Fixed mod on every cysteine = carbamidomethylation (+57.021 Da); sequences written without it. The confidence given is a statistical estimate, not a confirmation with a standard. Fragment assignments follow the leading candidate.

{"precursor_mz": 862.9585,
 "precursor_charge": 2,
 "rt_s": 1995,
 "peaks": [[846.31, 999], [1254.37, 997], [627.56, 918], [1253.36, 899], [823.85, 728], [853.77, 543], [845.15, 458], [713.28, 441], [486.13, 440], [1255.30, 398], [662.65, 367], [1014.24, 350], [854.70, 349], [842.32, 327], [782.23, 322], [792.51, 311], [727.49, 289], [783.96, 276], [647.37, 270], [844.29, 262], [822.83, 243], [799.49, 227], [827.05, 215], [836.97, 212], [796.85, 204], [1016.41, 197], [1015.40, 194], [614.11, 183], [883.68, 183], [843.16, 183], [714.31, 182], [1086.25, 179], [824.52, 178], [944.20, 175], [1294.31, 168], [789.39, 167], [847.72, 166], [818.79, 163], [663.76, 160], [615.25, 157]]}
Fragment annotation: {"486.13": "y(4)+", "614.11": "y(5)+ +K", "713.28": "y(6)+ +V", "842.32": "y(7)+ +E", "1014.24": "y(9)+ +AT", "662.65": "y(13)++", "727.49": "y(14)++ +E", "782.23": "b(9)+", "853.77": "precursor-H2O++", "714.31": "y(6)+ M+1", "843.16": "y(7)+ M+1", "1015.40": "y(9)+ M+1"}
Likeliest peptide: AAEEAPAAATEVKPELK
Confidence: 0.99
Mods: none; Elemental formula: C75H125N19O27; Theoretical neutral mass: 1723.8992 Da; Precursor mass error: +1.9 ppm; Share of listed intensity explained: 28%; Order not shown by the fragments: A1-E3, A5-A8, P14-K17

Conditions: Digest: trypsin. The fragments were produced by CID. Fragment masses are of low resolution, good to about 0.5 m/z.